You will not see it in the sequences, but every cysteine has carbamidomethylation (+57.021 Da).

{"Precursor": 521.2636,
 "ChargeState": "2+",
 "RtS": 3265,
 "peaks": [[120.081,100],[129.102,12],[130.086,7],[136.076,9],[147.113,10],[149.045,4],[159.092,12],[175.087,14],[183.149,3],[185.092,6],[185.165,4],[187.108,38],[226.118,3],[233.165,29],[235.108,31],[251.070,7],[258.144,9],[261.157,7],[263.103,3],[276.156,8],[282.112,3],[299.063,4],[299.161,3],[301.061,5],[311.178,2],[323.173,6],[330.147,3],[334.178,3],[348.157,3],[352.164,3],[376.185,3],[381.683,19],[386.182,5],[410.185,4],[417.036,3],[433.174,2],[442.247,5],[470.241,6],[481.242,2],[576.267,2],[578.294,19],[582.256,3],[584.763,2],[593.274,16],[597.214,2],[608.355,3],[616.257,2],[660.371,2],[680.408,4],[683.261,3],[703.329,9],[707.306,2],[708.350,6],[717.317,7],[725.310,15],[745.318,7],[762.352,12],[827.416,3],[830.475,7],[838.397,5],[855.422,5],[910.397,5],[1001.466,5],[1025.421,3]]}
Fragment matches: none made
Candidate: unknown

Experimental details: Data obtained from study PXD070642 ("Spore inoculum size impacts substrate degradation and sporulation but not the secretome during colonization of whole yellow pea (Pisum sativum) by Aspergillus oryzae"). The study's record names Lathyrus oleraceus and Aspergillus oryzae RIB40. Conditions of this sample: material: aqueous extract of colonized pea; time: 7 days; medium: whole yellow pea (solid-state fermentation). Protease for the digest: trypsin. MS/MS acquired on Orbitrap Exploris 480.